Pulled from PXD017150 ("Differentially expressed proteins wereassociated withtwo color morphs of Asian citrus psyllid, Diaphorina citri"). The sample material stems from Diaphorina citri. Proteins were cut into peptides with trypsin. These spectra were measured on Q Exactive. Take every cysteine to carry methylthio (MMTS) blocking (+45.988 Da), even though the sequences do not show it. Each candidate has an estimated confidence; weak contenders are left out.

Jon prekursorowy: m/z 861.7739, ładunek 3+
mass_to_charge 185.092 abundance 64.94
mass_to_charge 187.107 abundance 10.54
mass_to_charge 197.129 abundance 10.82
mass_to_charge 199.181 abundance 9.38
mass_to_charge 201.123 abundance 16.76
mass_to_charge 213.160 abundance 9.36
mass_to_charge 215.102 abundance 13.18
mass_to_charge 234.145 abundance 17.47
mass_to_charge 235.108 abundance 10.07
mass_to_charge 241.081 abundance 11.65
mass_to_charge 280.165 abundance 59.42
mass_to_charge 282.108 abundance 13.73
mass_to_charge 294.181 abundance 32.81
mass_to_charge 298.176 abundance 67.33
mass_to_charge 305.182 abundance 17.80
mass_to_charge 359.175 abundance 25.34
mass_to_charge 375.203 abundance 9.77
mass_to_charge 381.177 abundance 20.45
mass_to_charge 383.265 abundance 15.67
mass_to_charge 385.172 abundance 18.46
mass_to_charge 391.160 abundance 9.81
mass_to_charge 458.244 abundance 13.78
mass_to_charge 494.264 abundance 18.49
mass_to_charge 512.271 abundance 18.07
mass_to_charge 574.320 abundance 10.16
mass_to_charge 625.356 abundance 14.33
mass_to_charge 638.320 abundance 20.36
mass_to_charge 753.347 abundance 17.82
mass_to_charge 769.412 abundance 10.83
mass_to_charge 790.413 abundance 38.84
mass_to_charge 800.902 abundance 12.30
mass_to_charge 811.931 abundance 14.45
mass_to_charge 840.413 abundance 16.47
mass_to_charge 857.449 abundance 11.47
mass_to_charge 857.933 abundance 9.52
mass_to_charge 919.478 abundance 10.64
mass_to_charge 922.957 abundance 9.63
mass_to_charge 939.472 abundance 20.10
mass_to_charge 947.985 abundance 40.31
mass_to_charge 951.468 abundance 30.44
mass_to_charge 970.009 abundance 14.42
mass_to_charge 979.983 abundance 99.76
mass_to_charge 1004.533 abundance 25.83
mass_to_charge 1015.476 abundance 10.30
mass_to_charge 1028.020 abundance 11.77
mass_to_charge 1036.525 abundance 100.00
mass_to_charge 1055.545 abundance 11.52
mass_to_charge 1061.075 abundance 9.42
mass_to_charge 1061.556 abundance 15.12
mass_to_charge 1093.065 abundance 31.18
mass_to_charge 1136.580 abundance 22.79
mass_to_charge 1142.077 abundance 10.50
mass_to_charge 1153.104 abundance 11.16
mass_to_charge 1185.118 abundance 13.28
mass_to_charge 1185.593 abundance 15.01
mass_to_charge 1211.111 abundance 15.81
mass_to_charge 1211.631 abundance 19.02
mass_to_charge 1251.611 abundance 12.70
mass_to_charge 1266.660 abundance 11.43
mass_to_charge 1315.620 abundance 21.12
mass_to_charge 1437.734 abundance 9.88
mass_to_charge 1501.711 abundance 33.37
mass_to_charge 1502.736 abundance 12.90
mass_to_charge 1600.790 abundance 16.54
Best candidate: VDPSIIGGMIVSVGDKYVDM[+15.9949]SVASK
Estimated probability: 99%
Other contenders: none found
Modified residues: oxidation on M20; Precursor mass error: +1.0 ppm; Intensity explained: 70%; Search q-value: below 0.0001; Precursor neutral mass: 2582.300 Da; Order not fixed by the main ion series: V1-D2, S12-V13, G14-K16, Y17-V18, M20-V22, S24-K25
Fragment assignments:
1036.525  y20++
979.983  y19++
298.176  internal-PSI
185.092  internal-PS
280.165  internal-PSI-H2O
947.985  y19-CH4SO++
790.413  y23+++
1501.711  y14+
1093.065  y21++
951.468  y18++
359.175  internal-IGGM
1136.580  y22++
1315.620  y12+
381.177  b4-H2O+
638.320  y6+
494.264  b5-H2O+
512.271  b5+
753.347  y7+
305.182  y3+
234.145  y2+
201.123  internal-SI
1600.790  y15+
625.356  b6+
1185.118  y23++
215.102  b2+
800.902  y15++
1028.020  y20-NH3++
857.449  y16++
1153.104  y23-CH4SO++
919.478  y18-CH4SO++
187.107  a2+
1015.476  y9+
574.320  y6-CH4SO+
922.957  y17++
857.933  b17-NH3++
213.160  internal-IV